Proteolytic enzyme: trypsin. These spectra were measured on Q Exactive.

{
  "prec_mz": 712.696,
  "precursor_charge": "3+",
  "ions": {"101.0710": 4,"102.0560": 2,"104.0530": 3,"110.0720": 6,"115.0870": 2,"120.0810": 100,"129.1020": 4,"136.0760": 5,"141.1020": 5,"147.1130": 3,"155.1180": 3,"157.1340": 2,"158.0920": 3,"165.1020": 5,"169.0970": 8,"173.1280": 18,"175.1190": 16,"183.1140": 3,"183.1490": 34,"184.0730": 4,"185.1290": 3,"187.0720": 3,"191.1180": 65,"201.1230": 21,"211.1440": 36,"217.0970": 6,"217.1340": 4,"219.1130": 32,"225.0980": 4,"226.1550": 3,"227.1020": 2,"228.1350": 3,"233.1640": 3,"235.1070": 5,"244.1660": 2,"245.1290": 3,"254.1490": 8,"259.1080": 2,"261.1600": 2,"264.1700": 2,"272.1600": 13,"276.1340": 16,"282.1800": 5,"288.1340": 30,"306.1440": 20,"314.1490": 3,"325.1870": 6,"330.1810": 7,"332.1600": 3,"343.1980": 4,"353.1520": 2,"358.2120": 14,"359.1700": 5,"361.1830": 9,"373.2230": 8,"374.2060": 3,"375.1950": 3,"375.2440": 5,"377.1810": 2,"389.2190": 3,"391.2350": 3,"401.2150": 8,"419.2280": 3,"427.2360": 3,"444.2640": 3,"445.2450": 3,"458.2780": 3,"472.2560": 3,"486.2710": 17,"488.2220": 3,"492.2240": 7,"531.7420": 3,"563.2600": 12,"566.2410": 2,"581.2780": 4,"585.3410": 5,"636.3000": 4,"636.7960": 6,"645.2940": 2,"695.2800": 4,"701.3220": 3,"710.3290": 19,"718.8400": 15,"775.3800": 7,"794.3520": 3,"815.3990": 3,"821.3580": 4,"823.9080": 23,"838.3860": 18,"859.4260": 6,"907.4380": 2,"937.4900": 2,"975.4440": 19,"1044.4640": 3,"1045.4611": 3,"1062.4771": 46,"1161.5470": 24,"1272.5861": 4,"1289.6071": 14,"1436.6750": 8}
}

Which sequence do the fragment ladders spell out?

Neutral mass 2135.066 Da (precursor m/z 712.696, 3+).

y series from the C-terminal end, starting value H2O + H+ (19.018):
y1 175.1190: +156.1012 = R
y ion 361.1830: +186.0640 = a gap that could be W, or A + D, or E + G
y ion 492.2240: +131.0410 = M
y ion 563.2600: +71.0360 = A
y ion 710.3290: +147.0690 = F
y ion 838.3860: +128.0570 = Q
y ion 975.4440: +137.0580 = H
y ion 1062.4771: +87.0331 = S
y ion 1161.5470: +99.0699 = V
y ion 1289.6071: +128.0601 = Q
y ion 1436.6750: +147.0679 = F
From the last y ion up to MH+: 699.40 = an unresolved gap

b ions read from the N-terminal end; the starting point is a proton (1.007):
b2 219.1130: +218.1057 = a gap that could be A + F
b3 306.1440: +87.0310 = S
b4 419.2280: +113.0840 = L/I

Across the two ladders, b 419.2280 to the complement of y 1436.6750: 281.18 = an unresolved gap

What the steps support is {218.1057}SL{281.18}FQVSHQFAM{186.0640}R; they leave the rest open. L = Leu or Ile.

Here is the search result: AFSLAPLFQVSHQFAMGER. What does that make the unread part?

218.1057 Da is AF, whose residues add up to 218.106.
281.18 Da is APL, whose residues add up to 281.174.
186.0640 Da is GE, whose residues add up to 186.064.
Its calculated mass is 2135.062 Da, and the precursor gives 2135.066.

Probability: 99%
Ions assigned: 101.0710 -> Q immonium, 102.0560 -> E immonium, 104.0530 -> M immonium, 110.0720 -> H immonium, 120.0810 -> F immonium, 141.1020 -> int AP-CO, 157.1340 -> int LA-CO, 158.0920 -> y1-NH3, 169.0970 -> int AP, 173.1280 -> int SL-CO, 175.1190 -> y1, 183.1140 -> int SL-H2O, 183.1490 -> int PL-CO, 185.1290 -> int LA, 187.0720 -> int GE, 191.1180 -> a2, 201.1230 -> int SL, 211.1440 -> int PL, 217.0970 -> int FS-H2O, 219.1130 -> b2, 225.0980 -> int SH, 228.1350 -> int QV, 233.1640 -> int LF-CO, 235.1070 -> int FS, 254.1490 -> int SLA-H2O, 261.1600 -> int LF, 272.1600 -> int SLA, 276.1340 -> int FQ, 282.1800 -> int LAP, 288.1340 -> b3-H2O, 306.1440 -> b3, 358.2120 -> int PLF, 361.1830 -> y3, 389.2190 -> int LFQ, 391.2350 -> a4, 401.2150 -> b4-H2O, 419.2280 -> b4, 472.2560 -> b5-H2O, 486.2710 -> int PLFQ, 488.2220 -> y8++, 492.2240 -> y4, 531.7420 -> y9++, 563.2600 -> y5, 581.2780 -> y10++, 585.3410 -> int PLFQV, 636.3000 -> y11-H2O++, 636.7960 -> y11-NH3++, 710.3290 -> y6, 718.8400 -> y12++, 775.3800 -> y13++, 815.3990 -> y14-NH3++, 821.3580 -> y7-NH3, 823.9080 -> y14++, 838.3860 -> y7, 859.4260 -> y15++, 975.4440 -> y8, 1044.4640 -> y9-H2O, 1045.4611 -> y9-H2O iso1, 1062.4771 -> y9, 1161.5470 -> y10, 1272.5861 -> y11-NH3, 1289.6071 -> y11, 1436.6750 -> y12